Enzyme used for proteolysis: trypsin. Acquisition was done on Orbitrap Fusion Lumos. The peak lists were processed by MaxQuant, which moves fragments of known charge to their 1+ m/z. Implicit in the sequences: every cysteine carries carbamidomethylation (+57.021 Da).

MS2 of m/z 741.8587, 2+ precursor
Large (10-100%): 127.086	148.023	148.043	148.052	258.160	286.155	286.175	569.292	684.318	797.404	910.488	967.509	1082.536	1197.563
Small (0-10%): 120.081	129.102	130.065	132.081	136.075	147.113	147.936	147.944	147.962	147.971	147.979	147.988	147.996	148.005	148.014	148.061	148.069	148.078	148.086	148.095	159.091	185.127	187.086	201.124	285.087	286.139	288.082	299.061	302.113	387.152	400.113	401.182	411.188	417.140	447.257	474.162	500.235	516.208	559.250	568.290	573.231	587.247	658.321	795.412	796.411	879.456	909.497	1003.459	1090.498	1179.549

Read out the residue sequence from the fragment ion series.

The precursor's neutral mass is 1481.703 Da, given m/z 741.8587 and charge 2+.

The y ions, taken from the C-terminus, build up from water plus a proton (19.018):
y1 185.127: +166.109 = R(+10.01)
y2 286.175: +101.048 = T
y? 569.292: +283.117 = maybe P + W; order not shown
y? 684.318: +115.026 = D
y? 797.404: +113.086 = L/I
y? 910.488: +113.084 = L/I
y? 967.509: +57.021 = G
What remains between the final y ion and the whole peptide (MH+)? 515.20 = a stretch that the mass alone does not identify

b series (read from the N-terminus; start 1.007, a proton):
b2 286.155: +285.148 = maybe E + R, or V + W; order not shown
b3 401.182: +115.027 = D
b4 516.208: +115.026 = D
b5 573.231: +57.023 = G

What the steps support is <285.148>DDGLLD<283.117>TR[Label:13C(6)15N(4)]; they leave the rest open. L stands for leucine or isoleucine, which have the same mass.

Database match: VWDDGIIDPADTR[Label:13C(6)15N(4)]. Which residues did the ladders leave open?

285.148 = VW (calculated 285.148)
283.117 = PAD (calculated 283.117)
Its calculated mass is 1481.703 Da, and the precursor gives 1481.703.

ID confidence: 99%
Peak annotations: 569.292 (y5), 797.404 (y7), 684.318 (y6), 967.509 (y9), 286.175 (y2), 286.155 (b2), 258.160 (a2), 910.488 (y8), 159.091 (immonium W), 573.231 (b5), 417.140 (internal WDD), 302.113 (internal WD), 474.162 (internal WDDG), 516.208 (b4), 286.139 (internal DGI), 288.082 (internal DDG), 401.182 (b3), 185.127 (y1)